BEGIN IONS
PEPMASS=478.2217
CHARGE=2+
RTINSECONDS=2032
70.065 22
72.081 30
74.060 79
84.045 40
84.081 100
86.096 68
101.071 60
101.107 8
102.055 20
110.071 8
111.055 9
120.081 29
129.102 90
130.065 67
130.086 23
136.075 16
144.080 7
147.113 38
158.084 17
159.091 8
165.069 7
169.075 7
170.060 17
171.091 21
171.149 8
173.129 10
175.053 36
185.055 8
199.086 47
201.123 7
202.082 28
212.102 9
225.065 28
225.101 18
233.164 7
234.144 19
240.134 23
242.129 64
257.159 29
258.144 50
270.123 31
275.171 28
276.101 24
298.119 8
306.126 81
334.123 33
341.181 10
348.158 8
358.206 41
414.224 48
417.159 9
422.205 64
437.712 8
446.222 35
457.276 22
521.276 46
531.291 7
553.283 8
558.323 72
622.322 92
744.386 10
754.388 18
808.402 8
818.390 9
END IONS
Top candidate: M[Oxidation]WTVM[Oxidation]QK - 0.99
Modified residues: oxidation on M1 and oxidation on M5; Elemental formula: C41H66N10O12S2; Calculated mass: 954.4303 Da; Precursor error: -1.5 ppm; Matched intensity: 59%; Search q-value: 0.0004; Observed mass: 954.429 Da; Order taken from the database: none
Peaks accounted for: 84.081 is imm. K-NH3, 622.322 is y5, 129.102 is y1-H2O, 306.126 is a2, 74.060 is imm. T, 558.323 is y5-CH4SO, 422.205 is y3, 101.071 is imm. Q, 258.144 is y2-NH3, 521.276 is y4, 358.206 is y3-CH4SO, 84.045 is imm. Q-NH3, 147.113 is y1, 446.222 is precursor-CH4SO 2+, 334.123 is b2, 270.123 is b2-CH4SO, 72.081 is imm. V, 257.159 is y2-H2O, 275.171 is y2, 130.086 is y1-NH3, 457.276 is y4-CH4SO, 417.159 is b3-H2O, 348.158 is internal-TVM[Oxidation], 159.091 is imm. W, 808.402 is y6, 101.107 is imm. K

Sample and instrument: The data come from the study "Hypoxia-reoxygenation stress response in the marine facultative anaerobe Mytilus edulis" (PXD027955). The biological source of the sample is Mytilus edulis. Sample conditions: material: digestive gland mitochondria; extract: phosphoprotein enrichment; treatment: normoxic control. Protease for the digest: trypsin. Measurements were performed with Q Exactive as the instrument.